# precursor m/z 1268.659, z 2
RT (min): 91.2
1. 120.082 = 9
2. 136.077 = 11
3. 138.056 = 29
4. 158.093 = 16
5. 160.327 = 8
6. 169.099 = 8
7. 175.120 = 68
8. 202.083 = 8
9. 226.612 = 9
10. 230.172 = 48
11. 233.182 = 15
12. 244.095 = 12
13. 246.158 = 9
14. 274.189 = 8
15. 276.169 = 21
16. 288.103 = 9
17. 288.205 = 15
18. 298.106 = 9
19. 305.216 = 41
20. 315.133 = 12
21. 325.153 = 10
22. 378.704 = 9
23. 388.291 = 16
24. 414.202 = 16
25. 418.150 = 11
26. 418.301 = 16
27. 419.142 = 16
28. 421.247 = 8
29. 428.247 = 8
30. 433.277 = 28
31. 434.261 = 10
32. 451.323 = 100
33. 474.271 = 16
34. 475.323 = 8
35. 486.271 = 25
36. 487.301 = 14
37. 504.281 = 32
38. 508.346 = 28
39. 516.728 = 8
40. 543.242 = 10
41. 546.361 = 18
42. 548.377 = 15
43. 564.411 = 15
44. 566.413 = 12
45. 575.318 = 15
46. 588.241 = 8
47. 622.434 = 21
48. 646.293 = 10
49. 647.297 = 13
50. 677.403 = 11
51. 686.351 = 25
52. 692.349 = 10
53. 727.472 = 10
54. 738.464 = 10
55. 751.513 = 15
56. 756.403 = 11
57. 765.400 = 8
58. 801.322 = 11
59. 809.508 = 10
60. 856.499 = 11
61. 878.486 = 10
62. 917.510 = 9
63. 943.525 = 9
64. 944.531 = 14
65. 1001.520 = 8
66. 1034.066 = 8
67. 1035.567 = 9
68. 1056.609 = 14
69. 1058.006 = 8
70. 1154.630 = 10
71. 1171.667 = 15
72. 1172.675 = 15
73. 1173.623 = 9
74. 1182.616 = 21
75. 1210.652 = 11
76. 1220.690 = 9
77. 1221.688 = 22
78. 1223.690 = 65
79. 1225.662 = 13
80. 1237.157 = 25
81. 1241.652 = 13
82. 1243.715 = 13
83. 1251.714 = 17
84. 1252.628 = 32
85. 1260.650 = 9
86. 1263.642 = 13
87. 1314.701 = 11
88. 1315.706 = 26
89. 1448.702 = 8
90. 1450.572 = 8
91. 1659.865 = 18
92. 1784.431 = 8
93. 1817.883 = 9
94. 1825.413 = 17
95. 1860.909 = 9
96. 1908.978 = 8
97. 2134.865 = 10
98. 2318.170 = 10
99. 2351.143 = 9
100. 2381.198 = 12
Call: (tmtpro)-QLMSQSQDEELSPLAAVETR
Certainty: 99%
Could also be: none found
Modified residues: a TMTpro tag on the N-terminus
Molecular formula: C100[13C]7H179N27[15N]2O39S
Monoisotopic mass: 2535.2811 Da
Explained intensity: 20%
Cleavages seen: 11 of 19
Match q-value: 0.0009
Neutral mass: 2535.303 Da
Residues whose order the peaks leave open: S4-D8, P13-A15, V17-E18
Fragment ions: 158.093 [y1-NH3] | 175.120 [y1] | 276.169 [y2] | 305.216 [cleaved tag] | 433.277 [b1] | 486.271 [y4-H2O] | 504.281 [y4] | 546.361 [b2] | 575.318 [y5] | 677.403 [b3] | 856.499 [y8] | 943.525 [y9] | 1056.609 [y10] | 1314.701 [y12]

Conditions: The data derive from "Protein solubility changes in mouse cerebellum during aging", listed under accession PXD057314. Origin (species): Mus musculus. Experimental condition: run type: fraction series; material: cerebellum; fraction: 54. Digest: trypsin. Fragment spectra were generated by HCD and measured on Orbitrap Exploris 480.